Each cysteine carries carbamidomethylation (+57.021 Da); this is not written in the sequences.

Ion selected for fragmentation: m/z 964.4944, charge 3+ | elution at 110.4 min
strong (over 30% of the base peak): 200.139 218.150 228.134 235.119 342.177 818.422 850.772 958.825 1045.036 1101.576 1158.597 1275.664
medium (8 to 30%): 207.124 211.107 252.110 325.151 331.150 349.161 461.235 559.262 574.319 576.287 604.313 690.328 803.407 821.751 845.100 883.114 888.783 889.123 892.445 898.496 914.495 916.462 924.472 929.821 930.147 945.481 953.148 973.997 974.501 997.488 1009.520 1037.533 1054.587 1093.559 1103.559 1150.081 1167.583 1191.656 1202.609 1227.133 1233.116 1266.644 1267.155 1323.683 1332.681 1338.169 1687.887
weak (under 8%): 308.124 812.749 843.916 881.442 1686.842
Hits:
* NINPHNLAAFLNSYMHRPNILNEAK (near certain, 99%)
Chemical formula: C128H199N39O36S; Error: -1.6 ppm; Cleavages seen: 15 of 24; Organism: Nematostella vectensis; Residues the ladder does not order: N1-I2, F10-L11, N12-M15, P18-I20, N22-E23, A24-K25
Fragment assignments: a2 = 200.139; int(PH-CO) = 207.124; b2-NH3 = 211.107; y2 = 218.150; b2 = 228.134; int(PH) = 235.119; int(HN) = 252.110; b3-NH3 = 325.151; b3 = 342.177; int(NPH) = 349.161; y4 = 461.235; b5-NH3 = 559.262; y5 = 574.319; b5 = 576.287; b6 = 690.328; b7 = 803.407; y14²⁺ = 843.916; y22³⁺ = 850.772; y23³⁺ = 888.783; y23³⁺ iso1 = 889.123; y8 = 898.496; b9 = 945.481; p-NH3³⁺ = 958.825; y16²⁺ = 973.997; y16²⁺ iso1 = 974.501; b17²⁺ = 997.488; y17²⁺ = 1009.520; y18²⁺ = 1045.036; y9 = 1054.587; y19²⁺ = 1101.576; y20-NH3²⁺ = 1150.081; y20²⁺ = 1158.597; y10 = 1191.656; y21²⁺ = 1227.133; y22-H2O²⁺ = 1266.644; y22-NH3²⁺ = 1267.155; y22²⁺ = 1275.664; y23-H2O²⁺ = 1323.683; y23²⁺ = 1332.681; y14 = 1686.842

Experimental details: Sample: Nematostella vectensis. The sample was digested using trypsin. Recorded with HCD fragmentation (instrument: Q Exactive).